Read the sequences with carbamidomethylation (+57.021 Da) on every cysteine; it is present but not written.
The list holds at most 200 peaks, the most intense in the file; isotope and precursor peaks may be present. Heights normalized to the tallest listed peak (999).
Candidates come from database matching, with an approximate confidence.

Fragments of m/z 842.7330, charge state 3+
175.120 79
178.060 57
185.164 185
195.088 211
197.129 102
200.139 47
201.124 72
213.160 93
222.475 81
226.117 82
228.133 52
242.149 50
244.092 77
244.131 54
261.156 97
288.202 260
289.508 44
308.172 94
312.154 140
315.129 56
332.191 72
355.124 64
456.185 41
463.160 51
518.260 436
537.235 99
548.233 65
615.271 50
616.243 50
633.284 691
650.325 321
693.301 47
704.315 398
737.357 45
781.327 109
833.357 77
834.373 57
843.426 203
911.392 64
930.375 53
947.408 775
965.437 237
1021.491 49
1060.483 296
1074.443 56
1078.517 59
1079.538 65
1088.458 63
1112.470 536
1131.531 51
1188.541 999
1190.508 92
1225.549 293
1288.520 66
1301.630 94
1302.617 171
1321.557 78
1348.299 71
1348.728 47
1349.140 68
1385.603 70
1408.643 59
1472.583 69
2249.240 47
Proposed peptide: GHLDNISNNM[+15.9949]LIGAINEAN[+0.9840]GEANK, probability 0.99
Calculated monoisotopic mass: 2525.1816 Da
Error: -1.8 ppm
Intensity explained: 70%
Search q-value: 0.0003
Observed mass: 2525.177 Da
Peak identities: 261.156 -> y2, 332.191 -> y3, 518.260 -> y5, 633.284 -> y6, 704.315 -> y7, 833.357 -> y8, 947.408 -> y9, 1060.483 -> y10, 1131.531 -> y11, 1188.541 -> y12, 1301.630 -> y13, 195.088 -> b2, 308.172 -> b3, 537.235 -> b5, 650.325 -> b6, 737.357 -> b7, 965.437 -> b9, 1112.470 -> b10, 1225.549 -> b11, 244.131 -> y2-NH3, 615.271 -> y6-H2O, 930.375 -> y9-NH3, 834.373 -> b8-NH3, 548.233 -> b10-NH3++, 200.139 -> int(NI-CO), 201.124 -> int(IS), 228.133 -> int(NI), 242.149 -> int(IGA), 244.092 -> int(NE), 315.129 -> int(NEA), 463.160 -> int(SNNM[+15.9949])

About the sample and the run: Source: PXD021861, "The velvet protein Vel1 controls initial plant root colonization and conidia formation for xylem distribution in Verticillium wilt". The sample derives from Verticillium dahliae JR2. Proteolytic enzyme: trypsin. Spectra were acquired on Q Exactive HF. Peaks come from MaxQuant's processed lists, in which most multiply charged fragments are given as 1+.